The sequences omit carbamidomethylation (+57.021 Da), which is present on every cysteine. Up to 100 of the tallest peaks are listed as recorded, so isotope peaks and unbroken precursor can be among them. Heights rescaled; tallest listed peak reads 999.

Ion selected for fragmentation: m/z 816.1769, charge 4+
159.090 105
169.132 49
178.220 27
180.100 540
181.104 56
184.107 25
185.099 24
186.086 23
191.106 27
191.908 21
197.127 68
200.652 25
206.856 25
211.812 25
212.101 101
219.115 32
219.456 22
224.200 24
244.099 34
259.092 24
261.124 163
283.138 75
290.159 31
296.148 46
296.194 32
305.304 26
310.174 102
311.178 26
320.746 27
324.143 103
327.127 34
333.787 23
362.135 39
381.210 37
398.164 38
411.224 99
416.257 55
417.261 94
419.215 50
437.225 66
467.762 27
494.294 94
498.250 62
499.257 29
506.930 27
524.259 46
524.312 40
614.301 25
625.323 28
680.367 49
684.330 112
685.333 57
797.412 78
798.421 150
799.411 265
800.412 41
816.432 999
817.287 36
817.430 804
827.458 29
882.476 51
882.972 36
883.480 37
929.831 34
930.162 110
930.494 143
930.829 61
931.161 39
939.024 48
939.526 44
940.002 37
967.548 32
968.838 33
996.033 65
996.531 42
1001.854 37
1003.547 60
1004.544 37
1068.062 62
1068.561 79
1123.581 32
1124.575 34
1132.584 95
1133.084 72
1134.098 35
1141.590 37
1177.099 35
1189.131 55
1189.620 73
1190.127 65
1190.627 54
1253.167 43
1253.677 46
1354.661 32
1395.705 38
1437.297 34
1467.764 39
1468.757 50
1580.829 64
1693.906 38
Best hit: LM(ox)VDPNAKLEEELIVRPTSEAIIWSTYK - 99%
Mods: oxidation on M2
Calculated monoisotopic mass: 3260.7003 Da
Explained intensity: 31%
Cleavages seen: 15 of 27
Organism: Flavobacterium johnsoniae
What each peak is:
159.090  imm. W
197.127  b2-CH4SO
261.124  b2
283.138  int. PNA
296.194  b3-CH4SO
310.174  y2
311.178  y2 13C
327.127  int. DPN
362.135  int. M(ox)VD
398.164  int. DPNA
411.224  y3
498.250  y4
499.257  y4 13C
524.312  int. PNAKL
684.330  y5
685.333  y5 13C
797.412  y6
882.476  y15^2
882.972  y15^2 13C
883.480  y15^2 13C2
929.831  y24^3
930.162  y24^3 13C
930.494  y24^3 13C2
930.829  y24^3 13C3
939.024  y16^2
939.526  y16^2 13C
1003.547  y17^2
1068.062  y18^2
1068.561  y18^2 13C
1123.581  y19-H2O^2
1132.584  y19^2
1133.084  y19^2 13C
1189.131  y20^2
1253.167  y21^2
1253.677  y21^2 13C
1395.705  y12
1467.764  b26-H2O^2

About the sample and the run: Sample origin: Flavobacterium johnsoniae UW101. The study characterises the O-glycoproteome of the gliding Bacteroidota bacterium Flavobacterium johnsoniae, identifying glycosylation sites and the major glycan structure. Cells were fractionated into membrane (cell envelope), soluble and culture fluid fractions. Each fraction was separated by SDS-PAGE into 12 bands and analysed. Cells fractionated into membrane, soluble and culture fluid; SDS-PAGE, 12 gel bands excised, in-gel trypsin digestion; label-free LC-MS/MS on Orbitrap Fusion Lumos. Recorded for this sample: strain: UW101; material: soluble fraction; extract: SDS-PAGE gel bands, trypsin digest. Protein digestion was performed with trypsin. The data come from Orbitrap Fusion Lumos.